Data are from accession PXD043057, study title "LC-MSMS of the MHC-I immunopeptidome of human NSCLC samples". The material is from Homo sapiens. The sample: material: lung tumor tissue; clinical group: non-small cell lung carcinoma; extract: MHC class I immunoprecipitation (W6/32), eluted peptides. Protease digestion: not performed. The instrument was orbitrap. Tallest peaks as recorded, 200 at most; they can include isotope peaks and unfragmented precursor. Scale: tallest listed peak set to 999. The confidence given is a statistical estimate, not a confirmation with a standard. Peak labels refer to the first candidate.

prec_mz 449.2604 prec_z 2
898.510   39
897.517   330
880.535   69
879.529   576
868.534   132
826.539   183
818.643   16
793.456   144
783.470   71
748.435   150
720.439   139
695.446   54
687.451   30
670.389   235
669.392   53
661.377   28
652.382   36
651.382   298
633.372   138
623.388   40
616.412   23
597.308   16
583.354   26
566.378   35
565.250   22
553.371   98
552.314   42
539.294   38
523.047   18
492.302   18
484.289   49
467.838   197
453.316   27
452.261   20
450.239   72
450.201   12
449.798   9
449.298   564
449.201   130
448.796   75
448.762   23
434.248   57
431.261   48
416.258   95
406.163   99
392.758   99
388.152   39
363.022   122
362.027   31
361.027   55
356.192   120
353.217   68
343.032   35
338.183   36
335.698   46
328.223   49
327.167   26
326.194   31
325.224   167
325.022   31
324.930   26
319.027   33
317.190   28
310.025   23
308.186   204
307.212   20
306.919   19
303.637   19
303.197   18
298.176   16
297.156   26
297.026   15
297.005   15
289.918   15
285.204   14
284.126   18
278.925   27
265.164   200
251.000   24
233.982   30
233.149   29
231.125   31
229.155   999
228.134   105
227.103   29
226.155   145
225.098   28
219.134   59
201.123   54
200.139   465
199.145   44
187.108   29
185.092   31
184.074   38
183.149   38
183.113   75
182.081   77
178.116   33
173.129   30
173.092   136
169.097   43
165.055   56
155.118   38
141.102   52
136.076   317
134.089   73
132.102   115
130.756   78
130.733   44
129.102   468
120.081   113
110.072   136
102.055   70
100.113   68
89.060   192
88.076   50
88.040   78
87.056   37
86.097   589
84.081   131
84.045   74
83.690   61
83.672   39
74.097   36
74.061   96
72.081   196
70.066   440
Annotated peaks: y1 132.102; y2 219.134; y3 356.192; y4 484.289; y5 583.354; y6 670.389; y6++ 335.698; y7 783.470; b2 228.134; y2-H2O 201.123; y3-H2O 338.183; b3-H2O 297.156; b6-H2O 661.377; a1 87.056; a2 200.139; prec 897.517; internal SVKH 452.261; V immonium 72.081; K-NH3 immonium 84.081; L/I immonium 86.097; H immonium 110.072
Best match: NLSVKHSL
Probability correct: 99%
Other contenders: n/a
Modifications: none | Elemental formula: C39H68N12O12 | Explained intensity: 23% | Taxon: Homo sapiens | Measured neutral mass: 896.506 Da